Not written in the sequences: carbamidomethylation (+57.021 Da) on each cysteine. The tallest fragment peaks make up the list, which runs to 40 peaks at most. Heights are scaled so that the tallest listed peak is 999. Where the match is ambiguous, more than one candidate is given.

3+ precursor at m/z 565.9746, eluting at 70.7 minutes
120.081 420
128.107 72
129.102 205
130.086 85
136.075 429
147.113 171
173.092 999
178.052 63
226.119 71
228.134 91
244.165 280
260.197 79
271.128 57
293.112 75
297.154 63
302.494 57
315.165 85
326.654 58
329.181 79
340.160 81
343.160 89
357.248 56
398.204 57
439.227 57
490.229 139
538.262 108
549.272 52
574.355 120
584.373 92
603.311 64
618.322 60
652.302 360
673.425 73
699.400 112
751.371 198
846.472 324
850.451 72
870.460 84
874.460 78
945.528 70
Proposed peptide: SPQPQNVVFDVQIPK
Assignment confidence: confident, 99%
Monoisotopic mass: 1694.8992 Da
Precursor mass error: +1.6 ppm
Explained intensity: 53%
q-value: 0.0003
From protein: Inter-alpha-trypsin inhibitor heavy chain H2 (ITIH2, P19823)
Position in protein: 98-112
Residues the ladder does not order: S1-Q5, V11-Q12
Matched peaks:
147.113	y1
244.165	y2
357.248	y3
584.373	y5
699.400	y6
846.472	y7
945.528	y8
538.262	b5
652.302	b6
751.371	b7
850.451	b8
129.102	y1-H2O
130.086	y1-NH3
226.119	internal PQ
228.134	internal VQ
340.160	internal PQN
343.160	internal DVQ
439.227	internal PQNV
490.229	internal FDVQ
120.081	immonium F

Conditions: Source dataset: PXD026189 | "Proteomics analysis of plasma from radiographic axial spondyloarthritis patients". Sample from Homo sapiens. Sample conditions: material: depleted plasma; treatment: adalimumab; clinical group: axial spondyloarthritis, non-responder. The protein sample was treated with trypsin for digestion. Instrument = Q Exactive HF.